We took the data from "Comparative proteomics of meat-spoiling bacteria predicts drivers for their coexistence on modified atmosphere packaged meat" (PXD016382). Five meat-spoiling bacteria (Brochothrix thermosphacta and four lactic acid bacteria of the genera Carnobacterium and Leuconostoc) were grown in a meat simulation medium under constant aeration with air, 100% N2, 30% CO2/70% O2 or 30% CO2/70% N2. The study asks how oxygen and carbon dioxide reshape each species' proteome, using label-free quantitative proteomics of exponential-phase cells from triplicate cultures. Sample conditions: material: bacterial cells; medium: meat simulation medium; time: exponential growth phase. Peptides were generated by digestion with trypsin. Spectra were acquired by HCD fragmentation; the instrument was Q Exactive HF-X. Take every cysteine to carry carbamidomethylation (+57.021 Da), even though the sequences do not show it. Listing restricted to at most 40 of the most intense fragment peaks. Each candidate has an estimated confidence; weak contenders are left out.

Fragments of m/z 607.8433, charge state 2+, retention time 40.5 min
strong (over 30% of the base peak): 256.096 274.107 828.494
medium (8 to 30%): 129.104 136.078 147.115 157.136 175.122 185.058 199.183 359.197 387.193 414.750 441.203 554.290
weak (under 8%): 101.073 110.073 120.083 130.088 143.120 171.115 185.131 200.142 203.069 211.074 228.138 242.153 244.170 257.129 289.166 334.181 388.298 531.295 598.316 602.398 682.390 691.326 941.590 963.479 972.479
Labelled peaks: y(1)-H2O = 129.104; y(1)-NH3 = 130.088; y(1) = 147.115; internal-AI-CO = 157.136; b(2)-H2O = 185.058; internal-AI = 185.131; b(2) = 203.069; b(3)-H2O = 256.096; b(3) = 274.107; a(4) = 359.197; b(4) = 387.193; y(3) = 388.298; y(7)^2 = 414.750; internal-PEVD = 441.203; internal-PEVDL = 554.290; y(5) = 602.398; internal-PEVDLK = 682.390; y(7) = 828.494
Call: N[Deamidated]SAIPEVDLKK
P(correct): 98%
Mods: deamidation on N1; Elemental formula: C53H91N13O19; Monoisotopic mass: 1213.6554 Da; Precursor error: +13.7 ppm; Bonds covered: 6 of 10; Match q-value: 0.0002; Source protein: 2,3,4,5-tetrahydropyridine-2,6-dicarboxylate N-acetyltransferase (dapD, A0A1D2KYQ9); Species: Brochothrix thermosphacta; Residues whose order the peaks leave open: N1-S2, P5-E6, V7-D8, L9-K10